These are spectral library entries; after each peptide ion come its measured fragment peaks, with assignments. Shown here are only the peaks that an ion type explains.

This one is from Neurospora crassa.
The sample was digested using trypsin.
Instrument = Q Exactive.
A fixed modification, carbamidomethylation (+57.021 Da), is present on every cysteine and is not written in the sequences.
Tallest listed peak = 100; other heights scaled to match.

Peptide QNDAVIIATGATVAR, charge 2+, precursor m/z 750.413
101.072	16	a1
157.134	14	int IA-CO
158.092	11	y1-NH3
175.119	71	y1
185.129	11	int IA
185.165	10	int VI-CO
213.160	15	int VI
225.098	9	b2-H2O
226.082	23	b2-NH3
243.109	11	b2
301.113	13	int NDA
340.126	20	b3-H2O
341.110	48	b3-NH3
358.136	14	b3
400.184	9	int NDAV
411.163	23	b4-H2O
412.147	48	b4-NH3
429.171	22	b4
510.229	12	b5-H2O
511.217	21	b5-NH3
574.333	15	y6
623.317	9	b6-H2O
675.380	23	y7
746.416	59	y8
859.502	81	y9
972.586	100	y10
1071.651	25	y11
1142.687	15	y12
Confidence: 99%